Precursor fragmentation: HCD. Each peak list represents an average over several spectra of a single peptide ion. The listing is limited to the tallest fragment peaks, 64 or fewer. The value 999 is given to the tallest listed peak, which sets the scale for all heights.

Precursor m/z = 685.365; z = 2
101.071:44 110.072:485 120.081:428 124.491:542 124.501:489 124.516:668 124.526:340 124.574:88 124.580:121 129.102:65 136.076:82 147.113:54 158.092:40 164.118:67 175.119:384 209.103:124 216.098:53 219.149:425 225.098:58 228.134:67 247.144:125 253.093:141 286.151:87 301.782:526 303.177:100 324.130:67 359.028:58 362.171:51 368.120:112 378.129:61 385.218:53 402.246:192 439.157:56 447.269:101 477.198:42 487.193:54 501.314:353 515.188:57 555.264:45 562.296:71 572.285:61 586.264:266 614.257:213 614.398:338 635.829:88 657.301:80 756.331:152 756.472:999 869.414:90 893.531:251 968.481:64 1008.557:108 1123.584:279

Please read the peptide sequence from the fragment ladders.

A precursor at m/z 685.365 with charge 2+ means a neutral mass of 1368.715 Da.

The y series is read from the C-terminus and starts from water plus a proton (19.018):
y1 175.119: +156.101 = R
y2 303.177: +128.058 = Q
y3 402.246: +99.069 = V
y4 501.314: +99.068 = V
y5 614.398: +113.084 = L/I
y7 756.472: +142.074 = perhaps A + A
y8 893.531: +137.059 = H
y9 1008.557: +115.026 = D
y10 1123.584: +115.027 = D
Step from the last y ion to MH+: 246.14 = perhaps F + V (order unknown)

b ladder (N-terminus first), start = proton (1.007):
b2 247.144: +246.137 = perhaps F + V (order unknown)
b3 362.171: +115.027 = D
b4 477.198: +115.027 = D
b5 614.257: +137.059 = H
b7 756.331: +142.074 = perhaps A + A
b8 869.414: +113.083 = L/I
b9 968.481: +99.067 = V
How far from the last b ion to MH+ minus water? 383.23 = a gap (residues unknown)

Putting the steps together: <gap 246.137>DDH<gap 142.074>LVVQR. This is not a full sequence. L is written for L/I.

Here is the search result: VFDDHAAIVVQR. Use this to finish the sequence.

246.137 = VF (calculated 246.137)
142.074 = AA (calculated 142.074)
The peptide's calculated mass is 1368.715 Da.

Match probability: 0.99
Peak labels:
- 101.071: immonium Q
- 110.072: immonium H
- 120.081: immonium F
- 158.092: y1-NH3
- 175.119: y1
- 209.103: int(HA)
- 219.149: a2
- 225.098: int(DH-CO)
- 228.134: int(VQ)
- 247.144: b2
- 253.093: int(DH)
- 286.151: y2-NH3
- 303.177: y2
- 324.130: int(DHA)
- 362.171: b3
- 368.120: int(DDH)
- 378.129: int(FDD)
- 385.218: y3-NH3
- 402.246: y3
- 439.157: int(DDHA)
- 447.269: y8^2+
- 477.198: b4
- 501.314: y4
- 515.188: int(FDDH)
- 562.296: y10^2+
- 586.264: a5
- 614.257: b5
- 614.398: y5
- 635.829: y11^2+
- 756.331: b7
- 756.472: y7
- 869.414: b8
- 893.531: y8
- 968.481: b9
- 1008.557: y9
- 1123.584: y10